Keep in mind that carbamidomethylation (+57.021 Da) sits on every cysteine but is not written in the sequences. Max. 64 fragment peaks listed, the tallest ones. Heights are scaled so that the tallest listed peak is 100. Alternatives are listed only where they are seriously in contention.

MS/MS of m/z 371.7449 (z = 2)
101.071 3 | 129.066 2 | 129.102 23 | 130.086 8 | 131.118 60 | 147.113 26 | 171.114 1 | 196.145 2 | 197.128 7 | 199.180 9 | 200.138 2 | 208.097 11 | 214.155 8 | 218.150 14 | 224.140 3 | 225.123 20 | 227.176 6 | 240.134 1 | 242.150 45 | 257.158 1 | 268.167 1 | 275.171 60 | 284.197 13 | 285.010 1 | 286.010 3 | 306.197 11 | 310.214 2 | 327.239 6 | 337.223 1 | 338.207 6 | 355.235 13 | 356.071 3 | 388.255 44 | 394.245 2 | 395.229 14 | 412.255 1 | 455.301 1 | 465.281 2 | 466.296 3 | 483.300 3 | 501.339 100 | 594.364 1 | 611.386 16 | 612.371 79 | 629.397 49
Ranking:
- LQLLGAK [confident]
Modifications: none
Molecular formula: C34H63N9O9
Mass error: +0.5 ppm
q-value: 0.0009
Protein's organism: Saccharomyces cerevisiae
Measured neutral mass: 741.475 Da
Order not shown by the fragments: none
Peak identities: imm. Q 101.071 | internal-GA 129.066 | y(1)-18 129.102 | y(1)-17 130.086 | y(1) 147.113 | internal-LG 171.114 | internal-LL-28 199.180 | y(2)-18 200.138 | a(2) 214.155 | y(2) 218.150 | b(2)-18 224.140 | b(2)-17 225.123 | internal-LL 227.176 | b(2) 242.150 | y(3) 275.171 | internal-LLG 284.197 | a(3) 327.239 | b(3)-18 337.223 | b(3)-17 338.207 | b(3) 355.235 | y(4) 388.255 | internal-QLLG 412.255 | y(5) 501.339 | y(6)-17 612.371 | y(6) 629.397

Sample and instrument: The sample analysed here came from Saccharomyces cerevisiae. Digestion enzyme: trypsin. The experiment used Orbitrap Exploris 480 as its mass spectrometer.